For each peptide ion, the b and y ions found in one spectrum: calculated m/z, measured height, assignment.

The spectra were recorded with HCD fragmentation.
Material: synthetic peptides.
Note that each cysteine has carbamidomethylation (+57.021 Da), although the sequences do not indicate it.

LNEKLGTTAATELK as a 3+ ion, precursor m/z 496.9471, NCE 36
147.11 59 y1
228.13 29 b2
243.14 2 b4 2+
260.20 100 y2
357.18 13 b3
389.24 17 y3
485.27 30 b4
490.29 69 y4
500.28 3 b10 2+
561.32 88 y5
566.83 18 y11 2+
632.36 72 y6
655.38 8 b6
688.38 3 y13 2+
733.41 34 y7
756.43 7 b7
834.46 14 y8
857.47 6 b8
891.48 76 y9
928.51 2 b9
1004.56 53 y10
1132.66 6 y11

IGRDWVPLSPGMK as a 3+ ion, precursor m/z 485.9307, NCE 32
147.11 11 y1
171.11 2 b2
278.15 6 y2
314.66 4 b5 2+
335.17 6 y3
364.20 2 b6 2+
365.20 49 y7 2+
432.23 64 y4
442.24 17 b4
519.26 46 y5
628.32 45 b5
632.34 24 y6
671.85 2 y12 2+
727.39 43 b6
729.40 100 y7

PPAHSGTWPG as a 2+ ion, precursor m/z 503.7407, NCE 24
173.09 100 y2
359.17 6 y3
403.21 2 b4
417.70 10 b8 2+
466.22 3 b9 2+
490.24 1 b5
604.27 1 y6
648.31 9 b7
834.39 87 b8
909.42 2 y9

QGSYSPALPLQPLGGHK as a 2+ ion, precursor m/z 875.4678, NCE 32
147.11 2 y1
186.09 12 b2
273.12 13 b3
284.17 5 y2
341.19 3 y3
398.21 12 y4
436.18 3 b4
473.78 4 y9 2+
511.30 3 y5
523.21 6 b5
530.32 3 y10 2+
608.35 72 y6
614.36 4 y12 2+
620.27 1 b6
657.88 2 y13 2+
691.30 3 b7
736.41 4 y7
804.39 5 b8
811.44 2 y16 2+
849.49 4 y8
946.55 100 y9
1059.63 11 y10
1130.67 6 y11
1142.58 1 b11
1227.72 47 y12
1314.75 12 y13
1477.82 2 y14

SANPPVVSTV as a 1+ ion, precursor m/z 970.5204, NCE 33
159.08 2 b2
219.13 1 y2
273.12 9 b3
306.17 1 y3
370.17 5 b4
405.23 1 y4
467.22 4 b5
566.29 8 b6
601.36 8 y6
665.36 12 b7
698.41 100 y7
752.39 3 b8
812.45 1 y8
853.44 1 b9

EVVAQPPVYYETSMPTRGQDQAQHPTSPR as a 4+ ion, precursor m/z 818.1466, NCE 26
175.12 1 y1
229.12 14 b2
272.17 1 y2
328.19 9 b3
399.22 4 b4
511.26 2 y9 2+
527.28 7 b5
557.30 3 y5
789.89 1 y14 2+
817.38 2 y21 3+
838.42 3 y15 2+
882.75 8 y23 3+
903.94 2 y16 2+
915.10 100 y24 3+
937.44 1 b25 3+
947.45 2 y17 2+
997.98 3 y18 2+
1021.52 2 y9
1062.50 2 y19 2+
1144.03 3 y20 2+
1225.56 2 y21 2+
1323.62 4 y23 2+
1372.15 3 y24 2+

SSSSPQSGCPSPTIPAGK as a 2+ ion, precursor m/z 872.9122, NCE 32
147.11 2 y1
175.07 4 b2
204.13 12 y2
275.17 5 y3
349.14 2 b4
372.22 100 y4
485.31 3 y5
514.27 1 y10 2+
574.25 1 b6
650.32 1 y13 2+
683.41 11 y7
698.85 19 y14 2+
718.30 1 b8
770.44 1 y8
867.49 19 y9
878.33 3 b9
1027.52 4 y10
1062.42 1 b11
1084.55 8 y11
1171.58 10 y12
1260.52 1 b13
1299.64 2 y13
1373.60 2 b14
1396.69 8 y14

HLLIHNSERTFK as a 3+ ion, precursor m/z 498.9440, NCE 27
147.11 16 y1
251.15 60 b2
276.17 3 y4 2+
294.18 4 y2
307.69 43 b5 2+
364.23 20 b3
364.71 31 b6 2+
384.21 2 y6 2+
395.23 2 y3
408.23 8 b7 2+
441.23 24 y7 2+
472.75 3 b8 2+
477.32 42 b4
509.76 43 y8 2+
550.80 3 b9 2+
551.33 6 y4
566.30 23 y9 2+
601.33 7 b10 2+
622.84 100 y10 2+
674.86 16 b11 2+
679.38 79 y11 2+
680.37 18 y5
767.40 27 y6
881.45 35 y7
1018.51 4 y8

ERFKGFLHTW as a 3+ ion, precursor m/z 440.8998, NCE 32
205.10 91 y1
286.15 21 b2
306.14 37 y2
309.67 14 b5 2+
439.75 10 b7 2+
443.20 12 y3
508.28 100 b8 2+
556.29 21 y4
558.80 32 b9 2+
561.31 35 b4
765.40 13 b6
878.49 22 b7

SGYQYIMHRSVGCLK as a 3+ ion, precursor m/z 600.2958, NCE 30
145.06 4 b2
147.11 10 y1
260.20 2 y2
308.12 5 b3
410.23 4 y7 2+
436.18 3 b4
477.25 1 y4
478.76 8 y8 2+
544.28 17 y9 2+
599.25 1 b5
600.82 100 y10 2+
663.35 1 y6
682.35 50 y11 2+
746.38 29 y12 2+
819.45 1 y7
826.89 1 b14 2+
827.91 7 y13 2+
856.42 6 y14 2+
956.51 1 y8
1087.55 3 y9

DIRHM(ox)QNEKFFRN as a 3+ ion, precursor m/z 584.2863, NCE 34
133.06 42 y1
229.12 8 b2
261.64 10 b4 2+
289.16 13 y2
335.16 10 b5 2+
356.20 10 y5 2+
399.19 15 b6 2+
420.72 4 y6 2+
436.23 32 y3
456.21 23 b7 2+
477.74 3 y7 2+
520.73 15 b8 2+
522.28 37 b4
541.77 4 y8 2+
583.30 100 y4
615.29 4 y9 2+
669.31 9 b5
683.82 7 y10 2+
711.39 35 y5
797.37 7 b6
840.44 14 y6
954.48 11 y7
1040.46 3 b8

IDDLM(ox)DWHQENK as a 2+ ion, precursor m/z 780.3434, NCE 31
147.11 12 y1
229.12 13 b2
261.16 39 y2
344.15 100 b3
390.20 17 y3
518.26 19 y4
608.77 21 y9 2+
655.32 59 y5
666.29 21 y10 2+
723.80 15 y11 2+
841.40 47 y6
956.42 40 y7
1103.46 17 y8